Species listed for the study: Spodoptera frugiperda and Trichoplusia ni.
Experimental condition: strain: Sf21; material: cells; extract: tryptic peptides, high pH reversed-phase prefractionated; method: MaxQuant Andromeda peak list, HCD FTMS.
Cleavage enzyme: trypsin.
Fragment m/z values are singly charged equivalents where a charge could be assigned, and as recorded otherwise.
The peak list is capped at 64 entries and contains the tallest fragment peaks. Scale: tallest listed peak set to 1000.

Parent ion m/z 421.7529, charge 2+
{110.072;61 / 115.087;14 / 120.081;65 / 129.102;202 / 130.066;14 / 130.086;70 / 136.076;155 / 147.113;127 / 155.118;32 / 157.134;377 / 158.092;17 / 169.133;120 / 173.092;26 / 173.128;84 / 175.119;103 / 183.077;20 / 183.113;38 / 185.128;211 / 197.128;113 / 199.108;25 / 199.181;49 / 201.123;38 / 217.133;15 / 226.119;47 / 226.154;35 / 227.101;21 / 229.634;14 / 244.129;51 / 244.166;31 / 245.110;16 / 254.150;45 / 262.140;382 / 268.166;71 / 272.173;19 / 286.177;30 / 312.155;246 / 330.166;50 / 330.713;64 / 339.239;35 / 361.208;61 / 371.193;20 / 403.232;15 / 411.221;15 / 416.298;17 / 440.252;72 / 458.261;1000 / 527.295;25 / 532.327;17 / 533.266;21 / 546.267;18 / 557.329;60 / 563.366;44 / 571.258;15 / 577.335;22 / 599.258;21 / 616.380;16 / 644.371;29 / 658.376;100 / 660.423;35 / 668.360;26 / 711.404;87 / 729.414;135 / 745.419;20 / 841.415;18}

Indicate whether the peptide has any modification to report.
No, there is none to report.

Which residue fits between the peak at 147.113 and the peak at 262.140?
The gap amounts to 115.027; the matching residue is aspartate (D) at residue mass 115.027.

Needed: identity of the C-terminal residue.
Lysine (K)

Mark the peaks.
147.113 y1, 262.140 y2, 361.208 y3, 458.261 y4, 229.634 y4(2+), 557.329 y5, 658.376 y6, 729.414 y7, 185.128 b2, 286.177 b3, 129.102 y1-18, 130.086 y1-17, 244.129 y2-18, 245.110 y2-17, 440.252 y4-18, 711.404 y7-18, 268.166 b3-18, 157.134 a2, 169.133 internal VP-28, 173.092 internal AT, 173.128 internal TV-28, 183.113 internal TV-18, 197.128 internal VP, 201.123 internal TV, 312.155 internal PVD, 411.221 internal VPVD

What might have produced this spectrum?
IATVPVDK (secure, 99%)

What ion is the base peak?
The peak at m/z 458.261 comes from y4, that is, the last 4 residues (PVDK), charge 1+.

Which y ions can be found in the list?
y1, y2, y3, y4, y5, y6 and y7.

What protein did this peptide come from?
Trimethyllysine dioxygenase, mitochondrial (LOC118263239, A0A9R0F5E4, Spodoptera frugiperda), residues 118 to 125; number of other genes with the same peptide: 1.

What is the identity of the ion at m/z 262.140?
m/z 262.140 is due to y2, that is, the last 2 residues (DK), charge 1+.